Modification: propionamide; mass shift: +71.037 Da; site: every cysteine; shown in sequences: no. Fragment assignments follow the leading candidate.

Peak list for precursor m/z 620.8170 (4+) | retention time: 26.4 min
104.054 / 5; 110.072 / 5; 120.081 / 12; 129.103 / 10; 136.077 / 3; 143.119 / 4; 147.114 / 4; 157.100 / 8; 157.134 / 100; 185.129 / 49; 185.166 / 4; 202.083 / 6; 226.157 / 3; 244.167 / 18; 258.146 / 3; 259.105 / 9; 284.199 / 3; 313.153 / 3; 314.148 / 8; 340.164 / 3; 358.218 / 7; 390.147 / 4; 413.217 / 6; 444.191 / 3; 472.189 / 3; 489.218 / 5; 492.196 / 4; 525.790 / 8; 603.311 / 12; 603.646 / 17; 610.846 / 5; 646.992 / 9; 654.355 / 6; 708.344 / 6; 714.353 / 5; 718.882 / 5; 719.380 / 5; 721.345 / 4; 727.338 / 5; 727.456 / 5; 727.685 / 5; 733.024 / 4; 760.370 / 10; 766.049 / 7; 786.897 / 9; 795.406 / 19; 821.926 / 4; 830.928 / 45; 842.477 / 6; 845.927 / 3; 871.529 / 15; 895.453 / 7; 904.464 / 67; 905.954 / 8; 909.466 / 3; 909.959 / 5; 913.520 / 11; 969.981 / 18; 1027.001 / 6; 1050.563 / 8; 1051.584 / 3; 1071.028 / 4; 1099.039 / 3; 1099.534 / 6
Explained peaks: a2 at 157.13, y17²⁺ at 904.46, b2 at 185.13, y16²⁺ at 830.93, y15²⁺ at 795.41, y2 at 244.17, y18²⁺ at 969.98, y17³⁺ isotope at 603.65, immonium F at 120.08, y17³⁺ at 603.31, y9 at 913.52, y1-H2O at 129.10, y15-NH3²⁺ at 786.90, int. GSN at 259.11, y18³⁺ at 646.99, int. VG at 157.10, y10²⁺ at 525.79, y10 at 1050.56, y22³⁺ at 766.05, y17-H2O²⁺ at 895.45, y21²⁺ isotope at 1099.53, int. SN at 202.08, y8 at 842.48, y13²⁺ at 654.36, b21³⁺ at 708.34, y19²⁺ at 1027.00, y7 at 727.46, y14²⁺ isotope at 719.38, y12²⁺ at 610.85, immonium H at 110.07, immonium M at 104.05, y14²⁺ at 718.88, int. GSNM at 390.15, y1 at 147.11, y21³⁺ at 733.02, y16-H2O²⁺ at 821.93, int. SGI at 258.15, y21²⁺ at 1099.04, y2-H2O at 226.16, b3 at 284.20
Hits:
1. AIVGSNMFAH(+15.99)ESGIHADGALKNPK - fairly confident, 85%
2. AIVGSNM(+15.99)FAHESGIHADGALKNPK - doubtful, 15%
Mass error: +4.5 ppm; Measured neutral mass: 2479.239 Da; Residues the ladder does not order: A1-I2, G4-S5, G13-I14, G18-K21

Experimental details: The sample was obtained from Desulfofundulus sp. TPOSR. Sample conditions: strain: TPOSR (DSM 110707); genome: GCF_011393055.1; material: cells; treatment: lactate (20 mM) as electron donor; time: mid-exponential phase. Proteolysis: trypsin. Instrument = Orbitrap Exploris 480; fragmentation = HCD.